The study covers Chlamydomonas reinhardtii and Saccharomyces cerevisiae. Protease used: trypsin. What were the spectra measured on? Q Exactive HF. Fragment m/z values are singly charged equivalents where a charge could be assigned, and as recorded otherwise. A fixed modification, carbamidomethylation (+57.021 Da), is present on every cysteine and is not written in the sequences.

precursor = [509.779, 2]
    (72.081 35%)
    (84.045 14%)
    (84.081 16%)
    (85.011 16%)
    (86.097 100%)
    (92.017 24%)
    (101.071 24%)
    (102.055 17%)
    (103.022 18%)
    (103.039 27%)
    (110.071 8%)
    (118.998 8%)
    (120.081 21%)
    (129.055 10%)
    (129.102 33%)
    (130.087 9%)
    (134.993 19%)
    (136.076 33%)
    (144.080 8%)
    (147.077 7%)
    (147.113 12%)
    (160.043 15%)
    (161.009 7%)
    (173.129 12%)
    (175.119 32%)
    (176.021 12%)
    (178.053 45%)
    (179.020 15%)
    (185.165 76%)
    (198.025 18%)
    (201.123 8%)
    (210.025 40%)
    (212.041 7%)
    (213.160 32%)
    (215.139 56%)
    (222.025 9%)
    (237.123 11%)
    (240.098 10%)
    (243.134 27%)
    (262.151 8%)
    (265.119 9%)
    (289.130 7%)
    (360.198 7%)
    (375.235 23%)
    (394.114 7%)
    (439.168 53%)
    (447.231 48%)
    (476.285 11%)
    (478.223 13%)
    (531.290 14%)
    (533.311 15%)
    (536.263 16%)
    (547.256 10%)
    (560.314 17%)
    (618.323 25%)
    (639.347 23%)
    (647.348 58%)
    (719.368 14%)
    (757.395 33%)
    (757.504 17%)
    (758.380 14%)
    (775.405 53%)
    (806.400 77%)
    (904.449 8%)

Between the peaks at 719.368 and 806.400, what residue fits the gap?
A residue mass of 87.032, that of serine (S), matches the observed gap of 87.032.

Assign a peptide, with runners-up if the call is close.
VLSTSGTTPR
Estimated confidence: 99%

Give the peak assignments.
175.12 → y1 +R
531.29 → y5
618.32 → y6 +S
719.37 → y7 +T
806.40 → y8 +S
213.16 → b2 +VL
185.17 → a2
72.08 → V immonium
86.10 → L/I immonium

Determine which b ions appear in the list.
b2.

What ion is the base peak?
The signal at m/z 86.097 corresponds to L/I immonium, namely the immonium ion of leucine or isoleucine.

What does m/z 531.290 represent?
m/z 531.290 represents y5, namely the last 5 residues (GTTPR), charge 1+.

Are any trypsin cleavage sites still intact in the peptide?
No missed cleavages.